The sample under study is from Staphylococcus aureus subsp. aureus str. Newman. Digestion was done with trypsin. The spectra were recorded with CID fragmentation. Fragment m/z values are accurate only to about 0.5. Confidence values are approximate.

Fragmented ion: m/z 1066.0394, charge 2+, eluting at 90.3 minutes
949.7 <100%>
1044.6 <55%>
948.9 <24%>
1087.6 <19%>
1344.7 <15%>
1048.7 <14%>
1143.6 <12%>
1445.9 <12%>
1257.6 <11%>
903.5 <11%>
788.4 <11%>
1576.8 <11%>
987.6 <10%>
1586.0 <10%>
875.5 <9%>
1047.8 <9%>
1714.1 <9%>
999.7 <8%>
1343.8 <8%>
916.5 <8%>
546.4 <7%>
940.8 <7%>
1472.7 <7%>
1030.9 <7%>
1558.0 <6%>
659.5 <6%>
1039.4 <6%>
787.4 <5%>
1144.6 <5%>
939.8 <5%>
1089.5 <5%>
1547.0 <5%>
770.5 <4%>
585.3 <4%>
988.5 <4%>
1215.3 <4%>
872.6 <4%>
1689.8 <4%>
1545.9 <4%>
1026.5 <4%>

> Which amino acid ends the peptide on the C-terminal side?
Arginine, written R.

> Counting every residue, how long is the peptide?
It contains 19 residues.

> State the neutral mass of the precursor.
Evaluating 2 × (m/z − 1.00728) gives 2130.064 Da.

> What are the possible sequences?
NTIIIMTSNVGAQELQDQR (99%)

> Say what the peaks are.
546.4 is y4, 659.5 is y5, 788.4 is y6, 916.5 is y7, 949.7 is y17-H2O²⁺, 987.6 is y8, 1026.5 is y9-H2O, 1044.6 is y9, 1087.6 is b10, 1143.6 is y10, 1257.6 is y11, 1343.8 is b13, 1344.7 is y12, 1445.9 is y13, 1472.7 is b14, 1558.0 is a15, 1576.8 is y14, 1586.0 is b15, 1689.8 is y15, 1714.1 is b16

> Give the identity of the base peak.
m/z 949.7 is due to y17-H2O²⁺, that is, the last 17 residues (IIIMTSNVGAQELQDQR), charge 2+ after loss of water.